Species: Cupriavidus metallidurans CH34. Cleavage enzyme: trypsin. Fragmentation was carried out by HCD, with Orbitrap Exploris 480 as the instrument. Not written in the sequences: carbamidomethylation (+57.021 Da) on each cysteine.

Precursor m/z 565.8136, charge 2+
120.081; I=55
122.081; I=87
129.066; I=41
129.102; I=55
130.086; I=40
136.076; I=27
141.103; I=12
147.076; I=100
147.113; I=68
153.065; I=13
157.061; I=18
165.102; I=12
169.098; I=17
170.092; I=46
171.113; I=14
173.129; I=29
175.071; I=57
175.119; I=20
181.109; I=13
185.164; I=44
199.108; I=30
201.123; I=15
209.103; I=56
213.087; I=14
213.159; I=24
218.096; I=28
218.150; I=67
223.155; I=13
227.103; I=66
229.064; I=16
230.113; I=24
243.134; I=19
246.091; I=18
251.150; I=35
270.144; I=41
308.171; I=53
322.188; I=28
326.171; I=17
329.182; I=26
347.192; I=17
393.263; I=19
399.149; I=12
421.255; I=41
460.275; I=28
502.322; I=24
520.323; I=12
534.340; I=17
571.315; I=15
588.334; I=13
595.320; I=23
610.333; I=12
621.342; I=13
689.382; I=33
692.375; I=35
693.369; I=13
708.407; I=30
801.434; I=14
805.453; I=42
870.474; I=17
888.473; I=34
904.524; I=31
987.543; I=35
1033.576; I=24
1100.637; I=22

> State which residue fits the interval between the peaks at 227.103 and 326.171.
Gap: 99.068 | Match: valine (V) | Residue mass: 99.068

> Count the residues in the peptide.
10 residues long.

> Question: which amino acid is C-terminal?
R, that is, arginine.

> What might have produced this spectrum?
PEVLAAFVER (confidence 0.99)

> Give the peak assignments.
175.119 (y1); 621.342 (y5); 692.375 (y6); 805.453 (y7); 904.524 (y8); 1033.576 (y9); 227.103 (b2); 326.171 (b3); 199.108 (a2); 120.081 (immonium F)

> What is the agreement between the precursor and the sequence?
Theory gives m/z 565.8139; the error is then -0.5 ppm.

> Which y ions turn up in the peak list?
y1, y5, y6, y7, y8 and y9.